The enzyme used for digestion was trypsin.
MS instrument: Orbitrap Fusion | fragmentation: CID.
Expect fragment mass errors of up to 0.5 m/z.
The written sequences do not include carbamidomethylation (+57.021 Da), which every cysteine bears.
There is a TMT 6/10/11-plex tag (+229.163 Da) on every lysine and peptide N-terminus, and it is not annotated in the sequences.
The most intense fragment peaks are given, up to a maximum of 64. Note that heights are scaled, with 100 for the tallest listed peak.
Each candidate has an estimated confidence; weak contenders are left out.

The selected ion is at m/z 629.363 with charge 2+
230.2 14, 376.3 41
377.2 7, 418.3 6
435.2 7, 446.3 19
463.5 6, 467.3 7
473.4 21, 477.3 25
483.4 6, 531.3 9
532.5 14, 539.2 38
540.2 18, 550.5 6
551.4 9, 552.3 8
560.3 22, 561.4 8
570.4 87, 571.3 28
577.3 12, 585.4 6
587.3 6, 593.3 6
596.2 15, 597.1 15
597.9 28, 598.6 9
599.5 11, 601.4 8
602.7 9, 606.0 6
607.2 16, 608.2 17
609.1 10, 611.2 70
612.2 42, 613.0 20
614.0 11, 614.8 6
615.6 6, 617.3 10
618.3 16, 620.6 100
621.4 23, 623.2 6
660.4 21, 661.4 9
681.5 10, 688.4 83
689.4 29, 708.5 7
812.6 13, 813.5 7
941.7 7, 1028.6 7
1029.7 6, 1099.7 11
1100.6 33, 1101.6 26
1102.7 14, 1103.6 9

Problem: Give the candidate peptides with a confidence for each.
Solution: SENQPPK 0.99

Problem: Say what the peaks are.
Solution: 620.6 precursor-H2O++, 570.4 y_3, 688.4 b_4, 376.3 y_1, 689.4 b_4 13C, 571.3 y_3 13C, 560.3 b_3, 473.4 y_2, 660.4 a_4, 446.3 b_2, 812.6 y_5, 561.4 b_3 13C, 813.5 y_5 13C, 941.7 y_6, 377.2 y_1 13C, 418.3 a_2